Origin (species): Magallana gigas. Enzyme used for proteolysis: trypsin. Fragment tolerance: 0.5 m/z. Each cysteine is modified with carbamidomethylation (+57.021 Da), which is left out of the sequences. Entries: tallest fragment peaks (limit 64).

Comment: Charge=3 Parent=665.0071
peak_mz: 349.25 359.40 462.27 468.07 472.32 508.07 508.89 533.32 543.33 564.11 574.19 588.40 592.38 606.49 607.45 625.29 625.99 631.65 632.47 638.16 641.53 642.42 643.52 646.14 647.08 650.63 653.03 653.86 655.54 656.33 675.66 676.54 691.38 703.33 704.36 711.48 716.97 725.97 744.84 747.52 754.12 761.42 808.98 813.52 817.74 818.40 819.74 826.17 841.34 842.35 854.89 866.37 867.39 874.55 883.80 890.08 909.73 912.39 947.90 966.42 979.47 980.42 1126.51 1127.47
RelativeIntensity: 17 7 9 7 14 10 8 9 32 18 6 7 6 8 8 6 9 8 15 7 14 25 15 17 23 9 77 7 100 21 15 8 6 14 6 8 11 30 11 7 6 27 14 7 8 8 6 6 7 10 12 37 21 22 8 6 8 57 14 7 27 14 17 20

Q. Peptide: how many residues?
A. Number of residues: 17.

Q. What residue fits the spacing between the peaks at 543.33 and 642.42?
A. Observed difference: 99.09. Matching residue: valine (V). Residue mass: 99.07.

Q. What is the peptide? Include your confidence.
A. KDPQELYCESTVAIIAR
Match confidence: 0.99

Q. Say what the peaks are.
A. [(359.40, "y3"), (472.32, "y4"), (543.33, "y5"), (642.42, "y6"), (711.48, "b6"), (625.99, "b10^2"), (725.97, "b12^2"), (761.42, "b13^2"), (813.52, "y8-NH3"), (716.97, "b12-H2O^2"), (808.98, "b14-H2O^2"), (866.37, "y15-H2O^2 or b15-NH3^2"), (874.55, "b15^2 or b7")]